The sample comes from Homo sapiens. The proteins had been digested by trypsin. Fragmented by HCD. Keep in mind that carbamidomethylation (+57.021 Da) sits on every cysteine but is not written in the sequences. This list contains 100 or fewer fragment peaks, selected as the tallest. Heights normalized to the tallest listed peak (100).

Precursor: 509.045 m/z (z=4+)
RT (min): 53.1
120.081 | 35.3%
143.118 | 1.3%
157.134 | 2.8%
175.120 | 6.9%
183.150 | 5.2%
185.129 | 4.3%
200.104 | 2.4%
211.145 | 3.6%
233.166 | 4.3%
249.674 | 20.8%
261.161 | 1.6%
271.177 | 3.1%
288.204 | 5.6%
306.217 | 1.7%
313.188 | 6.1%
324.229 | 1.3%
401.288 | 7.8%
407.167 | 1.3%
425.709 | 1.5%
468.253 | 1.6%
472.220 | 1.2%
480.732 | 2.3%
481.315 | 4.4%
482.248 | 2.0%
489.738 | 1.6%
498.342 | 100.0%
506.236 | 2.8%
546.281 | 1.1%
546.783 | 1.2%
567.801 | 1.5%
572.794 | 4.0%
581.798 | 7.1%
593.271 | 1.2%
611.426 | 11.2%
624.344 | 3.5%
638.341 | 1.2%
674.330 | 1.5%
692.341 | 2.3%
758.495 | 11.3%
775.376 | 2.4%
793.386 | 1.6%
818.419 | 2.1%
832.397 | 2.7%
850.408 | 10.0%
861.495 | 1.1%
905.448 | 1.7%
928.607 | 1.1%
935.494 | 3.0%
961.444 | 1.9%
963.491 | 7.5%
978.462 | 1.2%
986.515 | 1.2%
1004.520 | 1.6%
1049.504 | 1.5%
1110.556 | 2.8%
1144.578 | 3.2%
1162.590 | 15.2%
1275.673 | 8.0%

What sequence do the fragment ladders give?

The precursor at m/z 509.045, charge 4+, has a neutral mass of 2032.151 Da.

y series, reading in from the C-terminus, initial value water plus a proton (19.018):
y1 175.120: +156.102 = R
y2 288.204: +113.084 = L/I
y3 401.288: +113.084 = L/I
y4 498.342: +97.054 = P
y5 611.426: +113.084 = L/I
y6 758.495: +147.069 = F
y8 928.607: +170.112 = a gap consistent with A + V, or G + L/I
Gap between the last y ion and the whole peptide (MH+): 1104.55 = residues not identified by this step

Beginning at a proton (1.007), read the b ions from the N-terminus:
b2 185.129: +184.122 = a gap consistent with A + L/I
b3 313.188: +128.059 = Q
b 818.419: +505.231 = residues not identified by this step
b 905.448: +87.029 = S
b 1004.520: +99.072 = V
b 1162.590: +158.070 = a gap consistent with A + S, or G + T
b 1275.673: +113.083 = L/I

Between the cleavages of b 1004.520 and y 928.607, by the precursor mass: 101.04 = T
Between the cleavages of b 1162.590 and y 928.607, by the precursor mass: 57.03 = G

The steps fix [184.122 Da]Q[505.231 Da]SVTGLFLPLLR, where a mass stands for residues that they leave open. Mass does not tell L from I, so L stands for either.

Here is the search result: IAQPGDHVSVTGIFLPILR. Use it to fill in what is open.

IA weighs 184.121, for the gap of 184.122.
PGDHV weighs 505.228, for the gap of 505.231.
Whole peptide: calculated 2032.147 Da, measured 2032.151.

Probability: 99%
What each peak is: 175.120 = y1; 288.204 = y2; 401.288 = y3; 498.342 = y4; 249.674 = y4^2+; 611.426 = y5; 306.217 = y5^2+; 758.495 = y6; 928.607 = y8; 185.129 = b2; 313.188 = b3; 818.419 = b8; 905.448 = b9; 1004.520 = b10; 1162.590 = b12; 581.798 = b12^2+; 1275.673 = b13; 638.341 = b13^2+; 271.177 = y2-17; 481.315 = y4-17; 986.515 = b10-18; 1144.578 = b12-18; 572.794 = b12-18^2+; 157.134 = a2; 183.150 = internal LP-28; 200.104 = internal AQ; 211.145 = internal LP; 233.166 = internal IF-28; 261.161 = internal IF; 324.229 = internal LPI; 407.167 = internal PGDH; 506.236 = internal PGDHV; 593.271 = internal PGDHVS; 120.081 = imm F